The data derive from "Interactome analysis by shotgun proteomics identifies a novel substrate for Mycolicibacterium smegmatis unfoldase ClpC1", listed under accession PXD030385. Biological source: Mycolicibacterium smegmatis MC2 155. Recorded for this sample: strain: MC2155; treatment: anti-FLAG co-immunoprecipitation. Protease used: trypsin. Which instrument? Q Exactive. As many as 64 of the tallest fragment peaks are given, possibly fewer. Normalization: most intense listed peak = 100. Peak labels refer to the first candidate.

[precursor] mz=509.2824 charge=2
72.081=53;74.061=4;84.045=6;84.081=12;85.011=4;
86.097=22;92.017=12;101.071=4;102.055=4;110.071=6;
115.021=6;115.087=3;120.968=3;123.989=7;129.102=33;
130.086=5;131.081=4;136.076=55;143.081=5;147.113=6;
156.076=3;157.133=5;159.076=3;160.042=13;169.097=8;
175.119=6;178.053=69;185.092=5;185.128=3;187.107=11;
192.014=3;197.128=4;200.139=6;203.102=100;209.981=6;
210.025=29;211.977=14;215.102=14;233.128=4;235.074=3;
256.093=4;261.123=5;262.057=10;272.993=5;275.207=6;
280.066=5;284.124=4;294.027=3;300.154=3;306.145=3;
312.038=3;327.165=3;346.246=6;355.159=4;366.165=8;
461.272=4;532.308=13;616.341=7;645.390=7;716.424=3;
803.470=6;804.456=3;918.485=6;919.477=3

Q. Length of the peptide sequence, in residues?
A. Peptide length = 10 residues.

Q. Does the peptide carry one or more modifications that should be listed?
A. The answer is no.

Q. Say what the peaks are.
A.
  72.081 immonium V
  129.102 y1-18
  86.097 immonium L/I
  215.102 b2
  532.308 y5
  84.081 immonium K-17
  187.107 a2
  645.390 y6
  147.113 y1
  275.207 y2
  803.470 y8
  346.246 y3
  918.485 y9
  130.086 y1-17
  284.124 b3-18
  461.272 y4
  355.159 b4-18
  716.424 y7
  300.154 internal IAD

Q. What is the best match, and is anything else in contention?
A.
#1 VDSAIADAKK (0.99)

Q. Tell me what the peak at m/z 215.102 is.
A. At m/z 215.102: b2, corresponding to the first 2 residues (VD), charge 1+.

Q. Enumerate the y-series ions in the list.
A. y1, y2, y3, y4, y5, y6, y7, y8 and y9.